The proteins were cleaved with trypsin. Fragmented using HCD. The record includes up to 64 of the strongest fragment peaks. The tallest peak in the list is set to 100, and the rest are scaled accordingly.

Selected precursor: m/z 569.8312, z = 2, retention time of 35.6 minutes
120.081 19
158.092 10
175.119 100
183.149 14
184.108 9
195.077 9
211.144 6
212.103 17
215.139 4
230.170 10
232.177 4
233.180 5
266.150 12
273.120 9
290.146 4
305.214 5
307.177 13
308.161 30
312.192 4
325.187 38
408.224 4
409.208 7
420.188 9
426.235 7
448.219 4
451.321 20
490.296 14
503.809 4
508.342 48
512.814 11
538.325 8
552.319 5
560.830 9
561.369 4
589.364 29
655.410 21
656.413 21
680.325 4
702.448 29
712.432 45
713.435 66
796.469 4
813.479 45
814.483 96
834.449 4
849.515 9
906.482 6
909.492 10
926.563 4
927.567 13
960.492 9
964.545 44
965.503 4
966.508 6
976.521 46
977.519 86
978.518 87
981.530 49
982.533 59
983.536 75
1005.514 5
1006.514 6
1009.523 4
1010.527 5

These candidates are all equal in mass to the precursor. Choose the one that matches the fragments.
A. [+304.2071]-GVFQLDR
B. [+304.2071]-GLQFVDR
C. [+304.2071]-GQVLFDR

Candidate C: [+304.2071]-GQVLFDR. b and y ion matches: 5 for A, 4 for B and 8 for C.

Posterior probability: 0.98
Identified fragments: 175.119 is y(1), 964.545 is b(6), 325.187 is y(5)^2+, 589.364 is b(3), 702.448 is b(4), 120.081 is imm F, 490.296 is b(2), 158.092 is y(1)-17, 849.515 is b(5), 560.830 is precursor-18^2+, 273.120 is y(2)-17, 420.188 is y(3)-17, 305.214 is intact tag, 561.369 is a(3), 290.146 is y(2)